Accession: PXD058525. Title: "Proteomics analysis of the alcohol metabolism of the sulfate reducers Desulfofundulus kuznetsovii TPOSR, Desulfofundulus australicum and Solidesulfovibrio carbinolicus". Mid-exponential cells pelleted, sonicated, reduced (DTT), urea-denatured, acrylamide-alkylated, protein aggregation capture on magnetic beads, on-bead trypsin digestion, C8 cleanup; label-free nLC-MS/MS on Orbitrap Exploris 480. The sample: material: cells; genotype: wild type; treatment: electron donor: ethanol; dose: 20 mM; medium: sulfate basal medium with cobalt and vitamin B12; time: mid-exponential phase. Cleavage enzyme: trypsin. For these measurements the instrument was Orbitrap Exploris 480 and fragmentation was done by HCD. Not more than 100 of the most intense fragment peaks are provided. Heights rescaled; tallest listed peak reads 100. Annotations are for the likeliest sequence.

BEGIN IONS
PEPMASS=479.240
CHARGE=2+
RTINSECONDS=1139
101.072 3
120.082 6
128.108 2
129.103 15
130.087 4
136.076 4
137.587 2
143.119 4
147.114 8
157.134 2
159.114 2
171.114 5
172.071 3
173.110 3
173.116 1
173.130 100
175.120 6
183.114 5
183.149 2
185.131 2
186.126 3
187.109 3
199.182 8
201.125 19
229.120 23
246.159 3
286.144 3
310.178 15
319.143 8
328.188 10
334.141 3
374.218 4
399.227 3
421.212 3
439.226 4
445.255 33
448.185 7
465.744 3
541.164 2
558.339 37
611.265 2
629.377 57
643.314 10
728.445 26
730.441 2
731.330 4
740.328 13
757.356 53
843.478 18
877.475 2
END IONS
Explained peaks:
147.114,y1
310.178,y2
439.226,y3
643.314,y5
757.356,y6
201.125,b2
129.103,y1-H2O
130.087,y1-NH3
421.212,y3-H2O
740.328,y6-NH3
183.114,b2-H2O
173.130,a2
172.071,int. NG
319.143,int. NGF
334.141,int. GFE
448.185,int. NGFE
120.082,imm. F
136.076,imm. Y
Likeliest peptide: SINGFEYK
Estimated probability: 99%
Modifications: none
Molecular formula: C44H64N10O14
Theoretical neutral mass: 956.4603 Da
Matched intensity: 50%
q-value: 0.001
Observed mass: 956.465 Da
Residues whose order the peaks leave open: S1-I2, G4-F5
Probably co-isolated: LDVALAQAR/2 at m/z 478.78, with y1 175.120, b2 229.120, y2 246.159, b3 328.188, y3 374.218, b4 399.227, y4 445.255, y5 558.339, y6 629.377, y7 728.445, y8 843.478